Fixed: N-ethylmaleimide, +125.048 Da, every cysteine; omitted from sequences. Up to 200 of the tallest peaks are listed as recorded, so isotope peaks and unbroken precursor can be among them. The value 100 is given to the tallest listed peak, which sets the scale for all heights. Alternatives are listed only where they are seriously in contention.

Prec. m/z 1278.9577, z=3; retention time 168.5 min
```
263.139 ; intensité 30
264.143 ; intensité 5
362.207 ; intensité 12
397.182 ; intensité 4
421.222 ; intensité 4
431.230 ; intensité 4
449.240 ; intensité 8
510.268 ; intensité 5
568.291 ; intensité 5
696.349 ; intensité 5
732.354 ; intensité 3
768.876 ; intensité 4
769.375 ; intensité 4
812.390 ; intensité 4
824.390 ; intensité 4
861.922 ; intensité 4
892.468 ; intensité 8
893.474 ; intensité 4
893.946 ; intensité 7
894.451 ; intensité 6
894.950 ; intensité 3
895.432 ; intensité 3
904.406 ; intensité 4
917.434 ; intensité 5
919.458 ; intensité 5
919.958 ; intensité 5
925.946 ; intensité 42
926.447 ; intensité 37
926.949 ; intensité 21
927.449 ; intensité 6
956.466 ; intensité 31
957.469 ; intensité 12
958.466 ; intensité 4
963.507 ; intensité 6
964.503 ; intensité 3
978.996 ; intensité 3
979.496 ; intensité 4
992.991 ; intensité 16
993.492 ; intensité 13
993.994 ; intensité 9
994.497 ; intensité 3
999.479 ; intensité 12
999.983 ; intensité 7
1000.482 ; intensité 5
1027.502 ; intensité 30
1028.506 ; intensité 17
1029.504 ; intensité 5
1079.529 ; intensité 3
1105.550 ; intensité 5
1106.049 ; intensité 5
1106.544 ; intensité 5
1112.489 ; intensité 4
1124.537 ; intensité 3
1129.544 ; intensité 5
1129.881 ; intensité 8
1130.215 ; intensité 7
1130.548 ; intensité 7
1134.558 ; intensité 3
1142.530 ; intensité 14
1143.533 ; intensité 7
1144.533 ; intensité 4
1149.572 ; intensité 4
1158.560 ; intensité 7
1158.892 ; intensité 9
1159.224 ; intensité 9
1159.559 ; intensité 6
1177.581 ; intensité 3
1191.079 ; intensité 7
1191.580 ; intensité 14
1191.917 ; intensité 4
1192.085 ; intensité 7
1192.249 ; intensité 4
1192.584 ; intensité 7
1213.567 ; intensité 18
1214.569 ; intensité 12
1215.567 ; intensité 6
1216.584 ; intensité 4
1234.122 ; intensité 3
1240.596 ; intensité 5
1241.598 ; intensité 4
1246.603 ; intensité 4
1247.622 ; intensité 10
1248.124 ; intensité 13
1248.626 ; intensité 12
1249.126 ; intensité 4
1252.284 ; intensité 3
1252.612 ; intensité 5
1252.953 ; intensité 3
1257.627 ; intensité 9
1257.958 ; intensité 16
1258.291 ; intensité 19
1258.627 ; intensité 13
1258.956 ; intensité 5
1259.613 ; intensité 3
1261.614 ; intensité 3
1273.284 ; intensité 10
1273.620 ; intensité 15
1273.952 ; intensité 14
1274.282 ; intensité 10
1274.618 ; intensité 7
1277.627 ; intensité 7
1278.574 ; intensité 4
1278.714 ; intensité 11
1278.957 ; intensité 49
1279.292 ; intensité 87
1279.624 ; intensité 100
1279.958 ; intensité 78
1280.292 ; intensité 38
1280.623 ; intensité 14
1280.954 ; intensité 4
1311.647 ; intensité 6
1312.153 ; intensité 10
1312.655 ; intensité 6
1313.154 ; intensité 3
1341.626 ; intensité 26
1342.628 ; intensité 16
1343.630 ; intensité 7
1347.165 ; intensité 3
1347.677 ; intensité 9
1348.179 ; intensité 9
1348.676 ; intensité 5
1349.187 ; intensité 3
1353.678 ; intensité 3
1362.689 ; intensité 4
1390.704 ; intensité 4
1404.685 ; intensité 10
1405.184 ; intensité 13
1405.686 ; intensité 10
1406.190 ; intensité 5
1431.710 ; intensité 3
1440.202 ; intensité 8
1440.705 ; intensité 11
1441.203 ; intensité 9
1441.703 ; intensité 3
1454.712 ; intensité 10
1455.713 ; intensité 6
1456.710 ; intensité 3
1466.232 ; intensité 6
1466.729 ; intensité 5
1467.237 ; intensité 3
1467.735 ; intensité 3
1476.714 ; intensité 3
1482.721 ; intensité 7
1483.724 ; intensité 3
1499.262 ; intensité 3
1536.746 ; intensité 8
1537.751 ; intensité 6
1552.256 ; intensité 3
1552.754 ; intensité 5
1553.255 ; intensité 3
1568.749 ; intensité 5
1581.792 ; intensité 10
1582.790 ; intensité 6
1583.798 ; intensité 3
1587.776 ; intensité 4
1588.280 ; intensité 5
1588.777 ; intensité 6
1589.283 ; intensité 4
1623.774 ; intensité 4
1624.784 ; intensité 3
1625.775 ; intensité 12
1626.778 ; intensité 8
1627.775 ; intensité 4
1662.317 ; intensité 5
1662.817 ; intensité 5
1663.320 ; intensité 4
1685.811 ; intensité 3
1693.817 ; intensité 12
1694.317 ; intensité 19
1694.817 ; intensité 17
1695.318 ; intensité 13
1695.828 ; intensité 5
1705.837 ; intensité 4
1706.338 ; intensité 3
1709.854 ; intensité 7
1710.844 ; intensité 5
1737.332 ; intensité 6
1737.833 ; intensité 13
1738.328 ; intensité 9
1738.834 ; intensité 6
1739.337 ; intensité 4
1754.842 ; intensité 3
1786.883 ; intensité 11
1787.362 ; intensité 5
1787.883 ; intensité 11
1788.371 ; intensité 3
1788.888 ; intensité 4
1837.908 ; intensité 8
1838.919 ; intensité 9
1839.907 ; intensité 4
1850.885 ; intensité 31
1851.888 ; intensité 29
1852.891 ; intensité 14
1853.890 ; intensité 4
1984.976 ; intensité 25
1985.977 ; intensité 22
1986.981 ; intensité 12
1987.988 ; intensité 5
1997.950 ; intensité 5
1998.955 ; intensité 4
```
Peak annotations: 263.139 = b2+ | 264.143 = b2+ iso1 | 362.207 = b3+ | 397.182 = PQGN internal | 421.222 = y3+ | 431.230 = b4-H2O+ | 449.240 = b4+ | 510.268 = PQGNI internal | 568.291 = y4+ | 696.349 = y5+ | 732.354 = b7+ | 892.468 = y7-CH4SO+ | 893.474 = y7-CH4SO+ iso1 | 893.946 = y16-CH4SO++ | 894.451 = y16-CH4SO++ iso1 | 894.950 = y16-CH4SO++ iso2 | 904.406 = b9+ | 917.434 = y16-NH3++ | 919.458 = b17++ | 919.958 = b17++ iso1 | 925.946 = y16++ | 926.447 = y16++ iso1 | 926.949 = y16++ iso2 | 927.449 = y16++ iso3 | 956.466 = y7+ | 957.469 = y7+ iso1 | 958.466 = y7+ iso2 | 963.507 = y8-CH4SO+ | 964.503 = y8-CH4SO+ iso1 | 992.991 = b18++ | 993.492 = b18++ iso1 | 993.994 = b18++ iso2 | 994.497 = b18++ iso3 | 999.479 = y17++ | 999.983 = y17++ iso1 | 1000.482 = y17++ iso2 | 1027.502 = y8+ | 1028.506 = y8+ iso1 | 1029.504 = y8+ iso2 | 1105.550 = b20++ | 1106.049 = b20++ iso1 | 1106.544 = b20++ iso2 | 1142.530 = y9+ | 1143.533 = y9+ iso1 | 1144.533 = y9+ iso2 | 1149.572 = y10-CH4SO+ | 1158.560 = y31+++ | 1158.892 = y31+++ iso1 | 1159.224 = y31+++ iso2 | 1159.559 = y31+++ iso3 | 1191.079 = b22++ | 1191.580 = y32+++ | 1191.917 = y32+++ iso1 | 1192.249 = y32+++ iso2 | 1192.584 = y32+++ iso3 | 1213.567 = y10+ | 1214.569 = y10+ iso1 | 1215.567 = y10+ iso2 | 1240.596 = b12+ | 1241.598 = b12+ iso1 | 1247.622 = b23++ | 1248.124 = b23++ iso1 | 1248.626 = b23++ iso2 | 1249.126 = b23++ iso3 | 1257.627 = precursor-CH4SO+++ | 1257.958 = precursor-CH4SO+++ iso1 | 1258.291 = precursor-CH4SO+++ iso2 | 1258.627 = precursor-CH4SO+++ iso3 | 1273.284 = precursor-NH3+++ | 1273.620 = precursor-NH3+++ iso1 | 1273.952 = precursor-NH3+++ iso2 | 1274.282 = precursor-NH3+++ iso3 | 1277.627 = y11-CH4SO+ | 1278.957 = precursor+++ | 1279.292 = precursor+++ iso1 | 1279.624 = precursor+++ iso2 | 1279.958 = precursor+++ iso3 | 1311.647 = b24++ | 1312.153 = b24++ iso1 | 1312.655 = b24++ iso2 | 1313.154 = b24++ iso3 | 1341.626 = y11+ | 1342.628 = y11+ iso1 | 1343.630 = y11+ iso2 | 1347.165 = b25++ | 1347.677 = b25++ iso1 | 1348.179 = b25++ iso2 | 1348.676 = b25++ iso3 | 1353.678 = b13+ | 1390.704 = y12-CH4SO+ | 1404.685 = b26++ | 1405.184 = b26++ iso1 | 1405.686 = b26++ iso2 | 1406.190 = b26++ iso3 | 1440.202 = b27++ | 1440.705 = b27++ iso1 | 1441.203 = b27++ iso2 | 1441.703 = b27++ iso3 | 1454.712 = y12+ | 1455.713 = y12+ iso1 | 1456.710 = y12+ iso2 | 1466.232 = y25++ | 1466.729 = y25++ iso1 | 1467.237 = y25++ iso2 | 1467.735 = y25++ iso3 | 1482.721 = b14+ | 1483.724 = b14+ iso1 | 1552.256 = y27++ | 1552.754 = y27++ iso1 | 1553.255 = y27++ iso2 | 1568.749 = y13+ | 1581.792 = b15+ | 1582.790 = b15+ iso1 | 1583.798 = b15+ iso2 | 1587.776 = y28++ | 1588.280 = y28++ iso1 | 1588.777 = y28++ iso2 | 1589.283 = y28++ iso3 | 1625.775 = y14+ | 1626.778 = y14+ iso1 | 1627.775 = y14+ iso2 | 1693.817 = y30++ | 1694.317 = y30++ iso1 | 1694.817 = y30++ iso2 | 1695.318 = y30++ iso3 | 1709.854 = b16+ | 1710.844 = b16+ iso1 | 1737.332 = y31++ | 1737.833 = y31++ iso1 | 1738.328 = y31++ iso2 | 1738.834 = y31++ iso3 | 1786.883 = y16-CH4SO+ | 1787.883 = y16-CH4SO+ iso1 | 1788.888 = y16-CH4SO+ iso2 | 1837.908 = b17+ | 1838.919 = b17+ iso1 | 1839.907 = b17+ iso2 | 1850.885 = y16+ | 1851.888 = y16+ iso1 | 1852.891 = y16+ iso2 | 1853.890 = y16+ iso3 | 1984.976 = b18+ | 1985.977 = b18+ iso1 | 1986.981 = b18+ iso2 | 1987.988 = b18+ iso3 | 1997.950 = y17+ | 1998.955 = y17+ iso1
Best hit: VYVSPDAGDAHKLEVQQFPQGNIQADAPYQFM(+15.99)VR [99%]
Share of listed intensity explained: 86%
Bonds covered: 24 of 33

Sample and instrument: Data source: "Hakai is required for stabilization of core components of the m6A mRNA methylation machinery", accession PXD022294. Species: Drosophila melanogaster. Conditions of this sample: strain: S2R+; material: cells; genotype: control knockdown (lacZ dsRNA). Protease for the digest: trypsin. Spectra were acquired by HCD fragmentation; the instrument was Q Exactive Plus.